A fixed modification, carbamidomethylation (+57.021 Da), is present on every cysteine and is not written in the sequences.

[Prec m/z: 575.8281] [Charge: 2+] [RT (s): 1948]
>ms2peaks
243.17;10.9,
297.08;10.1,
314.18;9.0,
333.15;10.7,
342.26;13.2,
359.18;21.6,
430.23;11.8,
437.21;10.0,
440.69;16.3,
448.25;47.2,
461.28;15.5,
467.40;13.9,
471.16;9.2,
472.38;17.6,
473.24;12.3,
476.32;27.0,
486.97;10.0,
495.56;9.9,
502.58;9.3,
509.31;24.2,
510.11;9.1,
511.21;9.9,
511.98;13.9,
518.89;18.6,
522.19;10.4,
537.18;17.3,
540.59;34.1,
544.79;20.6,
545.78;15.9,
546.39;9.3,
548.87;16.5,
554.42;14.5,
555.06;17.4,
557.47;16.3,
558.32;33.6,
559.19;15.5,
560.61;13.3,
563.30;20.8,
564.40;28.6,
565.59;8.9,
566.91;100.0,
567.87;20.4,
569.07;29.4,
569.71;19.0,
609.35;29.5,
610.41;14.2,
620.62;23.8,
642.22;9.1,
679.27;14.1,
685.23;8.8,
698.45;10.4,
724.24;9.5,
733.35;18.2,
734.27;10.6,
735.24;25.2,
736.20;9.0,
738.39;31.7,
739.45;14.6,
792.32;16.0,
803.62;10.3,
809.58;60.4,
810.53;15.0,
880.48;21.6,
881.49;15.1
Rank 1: AGAAAAEHLIAR (high)
Elemental formula: C49H83N17O15
Monoisotopic mass: 1149.6255 Da
Error: +14.1 ppm
Backbone bonds with an ion: 7 of 11
Precursor neutral mass: 1149.642 Da
Order not shown by the fragments: G2-A4, I10-R12
Fragment ions: 566.91 is parent-H2O^2, 809.58 is y7, 540.59 is y11^2, 738.39 is y6, 609.35 is y5, 359.18 is y3, 880.48 is y8, 472.38 is y4, 792.32 is b9, 881.49 is y8 13C, 810.53 is y7 13C, 739.45 is y6 13C, 610.41 is y5 13C, 679.27 is b8, 342.26 is b5 or y3-NH3, 314.18 is a5

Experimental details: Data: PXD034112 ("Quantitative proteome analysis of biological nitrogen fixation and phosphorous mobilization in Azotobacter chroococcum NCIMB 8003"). Experimental condition: organism: Azotobacter chroococcum; strain: NCIMB 8003; material: cells. Cleavage enzyme: trypsin. Acquisition details: instrument Orbitrap Fusion, fragmentation CID. Fragment masses are of low resolution, good to about 0.5 m/z.